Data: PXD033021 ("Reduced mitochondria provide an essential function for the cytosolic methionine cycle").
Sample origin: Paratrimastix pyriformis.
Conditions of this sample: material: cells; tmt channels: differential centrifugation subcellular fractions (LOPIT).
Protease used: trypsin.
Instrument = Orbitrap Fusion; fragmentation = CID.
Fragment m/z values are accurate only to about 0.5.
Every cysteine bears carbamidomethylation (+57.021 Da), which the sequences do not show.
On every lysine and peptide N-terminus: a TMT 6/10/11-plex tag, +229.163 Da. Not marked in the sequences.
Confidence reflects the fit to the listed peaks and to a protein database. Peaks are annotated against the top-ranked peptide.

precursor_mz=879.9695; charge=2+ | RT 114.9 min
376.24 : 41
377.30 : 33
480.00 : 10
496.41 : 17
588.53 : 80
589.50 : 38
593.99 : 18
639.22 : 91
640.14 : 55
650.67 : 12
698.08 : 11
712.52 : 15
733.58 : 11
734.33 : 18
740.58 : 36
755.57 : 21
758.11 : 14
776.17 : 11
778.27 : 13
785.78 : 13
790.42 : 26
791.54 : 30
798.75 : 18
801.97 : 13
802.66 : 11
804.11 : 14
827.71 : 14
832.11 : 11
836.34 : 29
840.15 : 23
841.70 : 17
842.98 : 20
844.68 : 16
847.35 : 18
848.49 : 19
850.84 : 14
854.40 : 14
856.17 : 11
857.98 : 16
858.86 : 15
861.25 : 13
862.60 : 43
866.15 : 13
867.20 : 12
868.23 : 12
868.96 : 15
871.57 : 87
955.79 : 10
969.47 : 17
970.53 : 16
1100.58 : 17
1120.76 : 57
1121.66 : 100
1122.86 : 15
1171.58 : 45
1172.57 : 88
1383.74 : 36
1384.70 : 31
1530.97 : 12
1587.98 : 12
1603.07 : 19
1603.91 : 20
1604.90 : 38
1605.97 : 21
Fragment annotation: y1+ 376.24, a2+ 496.41, y3+ 588.53, y3+ isotope 589.50, b3+ 639.22, y5+ 790.42, b6+ 969.47, y8+ 1120.76, b8+ 1171.58, b10+ 1383.74, b10+ isotope 1384.70
Rank 1: FFDSNESDLVK - almost certain, 98%
Mods: only the fixed ones
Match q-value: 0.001
Observed mass: 1757.924 Da